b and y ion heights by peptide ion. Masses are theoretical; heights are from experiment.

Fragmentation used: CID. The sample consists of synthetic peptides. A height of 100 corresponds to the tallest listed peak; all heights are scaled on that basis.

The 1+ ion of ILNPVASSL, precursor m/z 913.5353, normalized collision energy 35
341.22 5 b3
377.20 1 y4
438.27 3 b4
476.27 2 y5
537.34 31 b5
573.32 100 y6
608.38 57 b6
687.37 40 y7
695.41 44 b7
782.44 62 b8
800.45 4 y8

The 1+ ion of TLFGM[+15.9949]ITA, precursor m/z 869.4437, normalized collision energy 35
304.19 1 y3
362.21 2 b3
419.23 8 b4
451.22 3 y4
508.24 10 y5
566.26 32 b5
655.31 60 y6
679.35 100 b6
768.40 2 y7
780.40 58 b7

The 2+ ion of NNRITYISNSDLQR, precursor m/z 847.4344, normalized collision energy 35
303.18 1 y2
385.19 8 b3
416.26 58 y3
481.76 1 b8^2+
498.28 3 b4
531.29 4 y4
582.29 2 b10^2+
599.33 3 b5
618.32 4 y5
732.36 10 y6
733.39 10 y12^2+
762.39 8 b6
790.41 8 y13^2+
819.40 46 y7
875.47 20 b7
932.48 15 y8
962.51 5 b8
1076.55 5 b9
1095.54 18 y9
1163.58 3 b10
1196.59 25 y10
1278.61 100 b11
1309.67 19 y11
1391.69 6 b12
1519.75 12 b13

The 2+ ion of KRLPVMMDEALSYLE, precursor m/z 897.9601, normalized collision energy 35
261.14 2 y2
398.29 2 b3
424.21 3 y3
428.75 4 b7^2+
495.34 1 b4
511.24 2 y4
586.30 4 b10^2+
594.41 8 b5
624.32 3 y5
642.84 9 b11^2+
686.36 8 b12^2+
695.36 5 y6
725.45 7 b6
767.89 51 b13^2+
824.40 100 y7
833.91 8 y14^2+
856.49 10 b7
939.43 1 y8
971.52 23 b8
1070.47 2 y9
1100.56 6 b9
1171.60 7 b10
1201.51 3 y10
1284.68 17 b11
1371.71 5 b12
1397.63 2 y12
1534.78 5 b13
1666.82 2 y14

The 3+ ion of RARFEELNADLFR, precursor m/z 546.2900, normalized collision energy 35
175.12 7 y1
192.63 2 b3^2+
228.15 1 b2
322.19 6 y2
330.68 13 b5^2+
384.25 1 b3
395.20 18 b6^2+
424.73 1 y7^2+
435.27 64 y3
451.75 3 b7^2+
508.77 10 b8^2+
531.32 3 b4
550.30 3 y4
553.78 1 y9^2+
601.80 100 b10^2+
621.34 11 y5
627.31 2 y10^2+
658.34 16 b11^2+
660.36 2 b5
705.36 1 y11^2+
731.88 30 b12^2+
735.38 14 y6
740.88 12 y12^2+
789.40 27 b6
848.46 11 y7
977.51 5 y8

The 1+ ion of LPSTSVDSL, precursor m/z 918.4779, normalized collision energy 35
298.18 2 b3
334.16 1 y3
399.22 6 b4
486.26 9 b5
520.26 2 y5
585.32 25 b6
621.31 9 y6
700.35 100 b7
708.34 5 y7
787.38 28 b8
805.39 49 y8

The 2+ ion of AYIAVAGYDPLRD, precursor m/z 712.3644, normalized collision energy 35
235.11 4 b2
290.15 5 y2
348.19 8 b3
419.23 20 b4
500.28 36 y4
503.25 2 y9^2+
518.30 35 b5
538.77 2 y10^2+
589.33 67 b6
595.31 15 y11^2+
615.31 37 y5
646.36 64 b7
676.85 6 y12^2+
778.37 28 y6
809.42 29 b8
835.39 100 y7
906.43 68 y8
924.45 25 b9
1005.50 19 y9
1021.50 1 b10
1076.54 15 y10
1134.58 8 b11
1189.62 3 y11

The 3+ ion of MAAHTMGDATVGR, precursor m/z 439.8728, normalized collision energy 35
175.12 11 y1
203.08 9 b2
216.63 8 y4^2+
232.14 21 y2
252.15 5 y5^2+
256.62 1 b5^2+
274.12 1 b3
309.66 1 y6^2+
322.14 6 b6^2+
331.21 47 y3
338.17 2 y7^2+
350.65 1 b7^2+
403.69 2 y8^2+
408.16 30 b8^2+
411.18 5 b4
432.26 44 y4
443.68 1 b9^2+
454.22 2 y9^2+
494.20 23 b10^2+
503.29 15 y5
512.23 4 b5
522.75 3 y10^2+
543.74 4 b11^2+
558.27 30 y11^2+
593.79 100 y12^2+
618.32 3 y6
643.27 5 b6
675.34 14 y7
700.29 4 b7
815.32 9 b8
886.35 8 b9
987.40 2 b10

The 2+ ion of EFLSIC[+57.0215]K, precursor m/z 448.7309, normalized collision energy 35
147.11 3 y1
277.12 4 b2
307.14 39 y2
310.68 11 y5^2+
390.20 2 b3
420.23 33 y3
507.26 100 y4
620.34 17 y5

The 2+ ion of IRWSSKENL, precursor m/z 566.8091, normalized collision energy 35
246.14 11 y2
270.19 14 b2
339.18 6 y6^2+
444.24 23 b7^2+
456.27 6 b3
501.26 71 b8^2+
503.28 6 y4
510.27 100 y8^2+
543.30 23 b4
590.31 3 y5
630.34 20 b5
758.43 43 b6
863.43 11 y7
887.47 29 b7

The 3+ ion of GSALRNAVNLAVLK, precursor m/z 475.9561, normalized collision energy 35
145.06 2 b2
147.11 1 y1
260.20 3 y2
329.18 11 b4
335.69 16 b7^2+
359.27 5 y3
378.75 6 y7^2+
385.22 67 b8^2+
414.27 1 y8^2+
430.30 14 y4
442.24 9 b9^2+
485.28 7 b5
498.78 9 b10^2+
534.30 5 b11^2+
543.39 11 y5
549.34 6 y10^2+
583.84 4 b12^2+
599.33 3 b6
605.89 24 y11^2+
640.38 4 b13^2+
641.40 29 y12^2+
657.43 100 y6
670.36 9 b7
756.50 9 y7
769.43 6 b8

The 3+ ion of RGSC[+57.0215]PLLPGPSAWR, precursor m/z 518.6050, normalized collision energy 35
279.63 3 b5^2+
308.66 2 y5^2+
336.17 20 b6^2+
385.70 93 y7^2+
392.71 100 b7^2+
441.24 3 b8^2+
442.24 6 y8^2+
461.19 4 b4
469.75 5 b9^2+
616.32 5 y5
670.84 2 y12^2+
671.33 19 b6
673.34 3 y6
770.39 66 y7
784.41 37 b7
883.48 2 y8

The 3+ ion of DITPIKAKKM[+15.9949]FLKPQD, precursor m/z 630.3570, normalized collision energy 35
229.12 13 b2
244.13 1 y4^2+
330.17 12 b3
359.16 24 y3
447.72 3 y7^2+
487.25 7 y4
498.32 10 b9^2+
511.77 10 y8^2+
540.30 7 b5
571.83 7 b10^2+
575.82 4 y9^2+
600.34 9 y5
611.34 21 y10^2+
645.37 3 b11^2+
668.40 3 b6
675.38 28 y11^2+
701.91 4 b12^2+
731.93 10 y12^2+
739.43 6 b7
747.40 12 y6
765.96 18 b13^2+
780.45 100 y13^2+
814.48 4 b14^2+
830.98 90 y14^2+
867.53 7 b8
878.51 4 b15^2+
894.44 10 y7
995.62 3 b9
1022.53 3 y8
1221.67 1 y10